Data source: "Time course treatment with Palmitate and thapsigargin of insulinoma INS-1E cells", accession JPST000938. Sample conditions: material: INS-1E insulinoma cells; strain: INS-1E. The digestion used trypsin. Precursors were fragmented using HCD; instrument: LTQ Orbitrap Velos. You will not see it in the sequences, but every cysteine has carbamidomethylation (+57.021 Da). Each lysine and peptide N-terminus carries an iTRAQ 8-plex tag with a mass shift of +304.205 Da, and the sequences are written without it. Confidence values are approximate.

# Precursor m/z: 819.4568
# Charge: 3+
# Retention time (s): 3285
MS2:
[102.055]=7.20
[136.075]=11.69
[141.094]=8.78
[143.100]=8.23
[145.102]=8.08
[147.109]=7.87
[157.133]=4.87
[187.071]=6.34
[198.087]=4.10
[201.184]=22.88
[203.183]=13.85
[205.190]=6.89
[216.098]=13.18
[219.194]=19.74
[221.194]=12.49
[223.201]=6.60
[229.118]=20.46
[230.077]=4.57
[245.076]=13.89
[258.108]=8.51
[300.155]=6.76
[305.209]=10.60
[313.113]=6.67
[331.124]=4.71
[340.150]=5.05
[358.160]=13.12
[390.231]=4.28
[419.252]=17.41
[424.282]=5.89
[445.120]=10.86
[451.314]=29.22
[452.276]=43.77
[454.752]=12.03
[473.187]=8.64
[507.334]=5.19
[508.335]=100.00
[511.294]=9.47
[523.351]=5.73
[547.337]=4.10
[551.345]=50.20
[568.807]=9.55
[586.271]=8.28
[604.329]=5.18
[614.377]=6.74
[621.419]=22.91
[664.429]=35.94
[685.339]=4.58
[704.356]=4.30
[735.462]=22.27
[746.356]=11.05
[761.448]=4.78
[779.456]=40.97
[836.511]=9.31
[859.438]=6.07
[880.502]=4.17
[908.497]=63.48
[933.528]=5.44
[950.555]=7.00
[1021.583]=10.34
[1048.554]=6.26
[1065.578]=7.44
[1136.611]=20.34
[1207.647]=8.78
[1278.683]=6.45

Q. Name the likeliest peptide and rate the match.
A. FVLDEIDAALDNTNIGK
Chance of being right: 99%

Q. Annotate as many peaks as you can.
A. 102.055 is Imm-E; 187.071 is internal DA; 198.087 is internal NT-H2O; 216.098 is internal NT; 229.118 is internal LD; 230.077 is internal DN; 245.076 is internal DE; 258.108 is internal DAA; 300.155 is internal IDA; 305.209 is intact tag; 313.113 is internal DNT-H2O; 331.124 is internal DNT; 340.150 is internal LDE-H2O; 358.160 is internal LDE; 424.282 is a1+; 451.314 is y1+; 452.276 is b1+; 473.187 is internal DEID; 508.335 is y2+; 523.351 is a2+; 551.345 is b2+; 621.419 is y3+; 664.429 is b3+; 735.462 is y4+; 761.448 is b4-H2O+; 779.456 is b4+; 836.511 is y5+; 880.502 is a5+; 908.497 is b5+; 933.528 is y6-NH3+; 950.555 is y6+; 1021.583 is b6+; 1048.554 is y7-NH3+; 1065.578 is y7+; 1136.611 is b7+; 1207.647 is b8+; 1278.683 is b9+

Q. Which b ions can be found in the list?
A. b1, b2, b3, b4, b5, b6, b7, b8 and b9.

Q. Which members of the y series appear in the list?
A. y1, y2, y3, y4, y5, y6 and y7.

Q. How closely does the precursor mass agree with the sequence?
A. The theoretical m/z is 819.4546, which gives an error of +2.7 ppm.